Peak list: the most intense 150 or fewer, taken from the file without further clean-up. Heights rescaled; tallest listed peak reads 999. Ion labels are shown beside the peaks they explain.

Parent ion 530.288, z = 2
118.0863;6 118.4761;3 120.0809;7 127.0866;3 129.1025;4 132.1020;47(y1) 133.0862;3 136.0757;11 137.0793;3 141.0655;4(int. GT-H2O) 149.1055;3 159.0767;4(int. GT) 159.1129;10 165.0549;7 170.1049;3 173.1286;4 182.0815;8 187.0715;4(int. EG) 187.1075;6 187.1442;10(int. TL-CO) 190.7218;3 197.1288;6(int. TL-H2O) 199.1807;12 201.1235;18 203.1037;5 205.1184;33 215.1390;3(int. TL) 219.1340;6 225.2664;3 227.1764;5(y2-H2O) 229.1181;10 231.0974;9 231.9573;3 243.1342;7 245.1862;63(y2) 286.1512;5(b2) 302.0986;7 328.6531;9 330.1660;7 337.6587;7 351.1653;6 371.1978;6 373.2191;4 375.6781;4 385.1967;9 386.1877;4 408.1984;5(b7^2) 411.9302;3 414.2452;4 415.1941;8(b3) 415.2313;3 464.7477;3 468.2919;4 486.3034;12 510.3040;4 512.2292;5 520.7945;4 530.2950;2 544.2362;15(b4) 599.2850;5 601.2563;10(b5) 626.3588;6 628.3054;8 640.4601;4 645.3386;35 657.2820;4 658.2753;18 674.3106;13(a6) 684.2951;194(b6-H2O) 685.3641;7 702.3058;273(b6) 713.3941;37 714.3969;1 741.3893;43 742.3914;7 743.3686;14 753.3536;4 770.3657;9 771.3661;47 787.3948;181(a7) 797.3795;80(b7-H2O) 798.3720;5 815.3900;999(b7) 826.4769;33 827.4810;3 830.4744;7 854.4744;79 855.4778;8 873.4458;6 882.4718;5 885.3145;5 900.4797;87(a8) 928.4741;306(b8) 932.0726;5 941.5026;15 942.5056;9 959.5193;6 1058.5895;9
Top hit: REEEGTLII - 0.99
Modified residues: none
Monoisotopic mass: 1058.5608 Da
Explained intensity: 76%
Protein match: Ras association domain-containing protein 4 (RASSF4, Q9H2L5)
Taxon: Homo sapiens
Observed mass: 1058.561 Da
Residues the ladder does not order: R1-E2

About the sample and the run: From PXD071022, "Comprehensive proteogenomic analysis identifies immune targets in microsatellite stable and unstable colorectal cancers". In terms of species, the sample is from Homo sapiens. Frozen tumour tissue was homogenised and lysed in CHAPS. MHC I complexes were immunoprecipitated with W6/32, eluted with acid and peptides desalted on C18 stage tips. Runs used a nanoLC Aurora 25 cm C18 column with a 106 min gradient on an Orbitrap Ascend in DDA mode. The experiment did not involve protease digestion of the sample. Data were collected on Orbitrap Ascend.